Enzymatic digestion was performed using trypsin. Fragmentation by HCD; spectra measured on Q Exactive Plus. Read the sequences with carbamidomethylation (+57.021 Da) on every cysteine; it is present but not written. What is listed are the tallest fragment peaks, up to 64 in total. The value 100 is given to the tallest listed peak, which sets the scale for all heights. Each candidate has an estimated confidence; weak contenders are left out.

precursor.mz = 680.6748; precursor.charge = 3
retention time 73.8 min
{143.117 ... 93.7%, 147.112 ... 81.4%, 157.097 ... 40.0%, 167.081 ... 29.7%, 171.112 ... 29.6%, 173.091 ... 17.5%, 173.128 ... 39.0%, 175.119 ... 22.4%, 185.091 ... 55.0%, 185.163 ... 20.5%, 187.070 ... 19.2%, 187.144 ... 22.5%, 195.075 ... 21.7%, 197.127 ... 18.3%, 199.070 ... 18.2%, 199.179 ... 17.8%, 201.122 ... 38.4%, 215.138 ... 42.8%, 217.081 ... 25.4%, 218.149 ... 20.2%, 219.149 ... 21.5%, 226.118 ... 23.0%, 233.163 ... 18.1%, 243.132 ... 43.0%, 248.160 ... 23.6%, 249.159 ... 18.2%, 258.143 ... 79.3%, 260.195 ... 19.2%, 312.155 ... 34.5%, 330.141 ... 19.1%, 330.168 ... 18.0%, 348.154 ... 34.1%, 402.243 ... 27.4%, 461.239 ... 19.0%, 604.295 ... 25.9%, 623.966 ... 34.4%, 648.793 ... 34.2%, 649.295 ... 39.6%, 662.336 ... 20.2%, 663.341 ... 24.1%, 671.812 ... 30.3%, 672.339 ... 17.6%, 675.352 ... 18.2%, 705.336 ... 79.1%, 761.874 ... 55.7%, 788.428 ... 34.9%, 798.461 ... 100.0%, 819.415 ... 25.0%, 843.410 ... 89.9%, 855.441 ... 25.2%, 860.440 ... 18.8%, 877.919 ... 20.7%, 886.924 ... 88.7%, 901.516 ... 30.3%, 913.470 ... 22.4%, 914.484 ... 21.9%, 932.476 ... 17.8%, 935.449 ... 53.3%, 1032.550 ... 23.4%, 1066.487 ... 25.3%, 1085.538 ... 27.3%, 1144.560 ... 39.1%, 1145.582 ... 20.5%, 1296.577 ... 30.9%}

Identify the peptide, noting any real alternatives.
GIPSYLLTESCRQEGTTK
Reliability: very strong

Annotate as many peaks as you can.
143.117 -> a2; 147.112 -> y1; 171.112 -> b2; 248.160 -> y2; 330.141 -> int PSY-18; 348.154 -> int PSY; 461.239 -> int IPSY; 623.966 -> y16^3; 648.793 -> y11^2; 649.295 -> y11^2 M+1; 705.336 -> y12^2; 761.874 -> y13^2; 843.410 -> y14^2; 877.919 -> y15-18^2; 886.924 -> y15^2; 935.449 -> y16^2; 1066.487 -> y9; 1296.577 -> y11